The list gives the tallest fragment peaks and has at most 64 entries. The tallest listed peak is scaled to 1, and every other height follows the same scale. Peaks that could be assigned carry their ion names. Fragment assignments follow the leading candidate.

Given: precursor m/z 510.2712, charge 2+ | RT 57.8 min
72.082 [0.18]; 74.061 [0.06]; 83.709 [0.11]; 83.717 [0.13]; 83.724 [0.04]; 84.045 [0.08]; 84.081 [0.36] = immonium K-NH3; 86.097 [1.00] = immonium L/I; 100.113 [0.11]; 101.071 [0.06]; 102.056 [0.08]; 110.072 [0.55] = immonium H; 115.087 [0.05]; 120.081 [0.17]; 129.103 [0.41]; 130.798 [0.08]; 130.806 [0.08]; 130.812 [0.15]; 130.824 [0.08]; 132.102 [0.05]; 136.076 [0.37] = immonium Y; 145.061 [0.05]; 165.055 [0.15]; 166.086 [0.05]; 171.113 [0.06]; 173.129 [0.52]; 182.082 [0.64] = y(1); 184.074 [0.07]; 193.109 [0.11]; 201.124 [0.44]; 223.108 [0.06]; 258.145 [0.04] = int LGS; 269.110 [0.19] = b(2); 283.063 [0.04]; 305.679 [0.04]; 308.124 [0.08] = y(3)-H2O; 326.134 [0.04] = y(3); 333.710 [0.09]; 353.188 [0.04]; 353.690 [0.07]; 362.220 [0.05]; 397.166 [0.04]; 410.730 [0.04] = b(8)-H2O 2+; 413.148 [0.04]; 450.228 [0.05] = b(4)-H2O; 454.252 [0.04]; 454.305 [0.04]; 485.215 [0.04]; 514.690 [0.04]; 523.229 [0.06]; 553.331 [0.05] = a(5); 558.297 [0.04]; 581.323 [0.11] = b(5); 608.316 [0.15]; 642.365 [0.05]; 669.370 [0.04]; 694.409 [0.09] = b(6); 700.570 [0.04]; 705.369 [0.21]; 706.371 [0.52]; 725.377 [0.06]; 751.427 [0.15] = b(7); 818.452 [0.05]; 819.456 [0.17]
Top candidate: HMKALLGSY
Match confidence: confident
Explained intensity: 41%; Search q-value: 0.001; From protein: F-BAR domain only protein 1 (FCHO1, O14526); Location: 210-218; Protein's organism: Homo sapiens; Measured neutral mass: 1018.528 Da; Order not fixed by the main ion series: H1-M2, K3-L5

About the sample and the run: This sample is of Homo sapiens origin. The spectra come from peptides that were not subjected to protease digestion. Instrument | Q Exactive HF.